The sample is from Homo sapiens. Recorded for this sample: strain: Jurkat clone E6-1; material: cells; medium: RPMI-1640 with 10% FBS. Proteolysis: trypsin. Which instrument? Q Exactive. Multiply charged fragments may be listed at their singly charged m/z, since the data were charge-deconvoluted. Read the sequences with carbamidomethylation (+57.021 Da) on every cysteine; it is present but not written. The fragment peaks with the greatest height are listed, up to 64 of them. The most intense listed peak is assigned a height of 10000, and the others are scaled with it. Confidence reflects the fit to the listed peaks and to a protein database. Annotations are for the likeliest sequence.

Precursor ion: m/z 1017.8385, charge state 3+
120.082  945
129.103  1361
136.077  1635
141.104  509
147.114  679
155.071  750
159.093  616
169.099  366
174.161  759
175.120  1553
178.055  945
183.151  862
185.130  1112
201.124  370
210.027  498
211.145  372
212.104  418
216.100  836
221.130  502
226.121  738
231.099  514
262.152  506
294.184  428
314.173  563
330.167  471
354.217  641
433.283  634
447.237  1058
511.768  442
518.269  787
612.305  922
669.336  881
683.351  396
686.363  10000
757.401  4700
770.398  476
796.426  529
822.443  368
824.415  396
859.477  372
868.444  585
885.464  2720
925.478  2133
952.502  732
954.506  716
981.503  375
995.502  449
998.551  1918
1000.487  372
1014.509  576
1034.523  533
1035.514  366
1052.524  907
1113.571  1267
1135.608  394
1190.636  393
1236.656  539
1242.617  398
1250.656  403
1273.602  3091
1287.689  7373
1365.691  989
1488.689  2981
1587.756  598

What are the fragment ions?
y1 (175.120), y2 (262.152), y4 (447.237), y5 (518.269), y7 (686.363), y8 (757.401), y9 (885.464), y10 (998.551), y11 (1113.571), y12 (1273.602), y14 (1488.689), y15 (1587.756), b2 (185.130), b3 (314.173), b7 (796.426), b8 (925.478), b9++ (511.768), b10 (1135.608), b11 (1236.656), b12 (1365.691), b12++ (683.351), y7-NH3 (669.336), y9-NH3 (868.444), int AP-CO (141.104), int AP (169.099), int PI-CO (183.151), int PI (211.145), int SQ (216.100), int PQ (226.121), int TE (231.099), int TEV (330.167), int PQK (354.217), int PQKEE (612.305)

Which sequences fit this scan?
LAEPQKEEPITEVVSQCDLQAPAAGQSR
Confidence in the match: 99%
Alternatives: nothing close

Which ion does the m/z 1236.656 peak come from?
What appears at m/z 1236.656 is b11, namely the first 11 residues (LAEPQKEEPIT), charge 1+.

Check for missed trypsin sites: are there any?
After K6; 1 in total.